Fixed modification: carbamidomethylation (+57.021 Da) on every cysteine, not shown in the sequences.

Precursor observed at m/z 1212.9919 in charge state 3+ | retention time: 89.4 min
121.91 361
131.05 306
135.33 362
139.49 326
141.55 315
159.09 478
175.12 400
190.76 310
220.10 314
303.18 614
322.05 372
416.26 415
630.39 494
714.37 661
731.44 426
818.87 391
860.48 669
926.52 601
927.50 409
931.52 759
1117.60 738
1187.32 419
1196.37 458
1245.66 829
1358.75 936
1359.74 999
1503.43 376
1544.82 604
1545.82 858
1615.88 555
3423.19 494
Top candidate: LEAALSELVANAELLEELLAWIQWAETTLIQR 90%
Modifications: none
Cleavages seen: 14 of 31
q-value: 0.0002
From protein: Actin cross-linking family 7 (MACF1, A0A5F9DUI0)
Position in protein: 6996-7027
Labelled peaks:
m/z 175.12: y1
m/z 303.18: y2
m/z 416.26: y3
m/z 630.39: y5
m/z 731.44: y6
m/z 860.48: y7
m/z 931.52: y8
m/z 1117.60: y9
m/z 1245.66: y10
m/z 1358.75: y11
m/z 1544.82: y12
m/z 1615.88: y13
m/z 714.37: b7
m/z 926.52: b9
m/z 159.09: immonium W
m/z 1545.82: y12 isotope

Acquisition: The sample comes from Oryctolagus cuniculus. Peptides were generated by digestion with trypsin. Recorded on Orbitrap Exploris 240.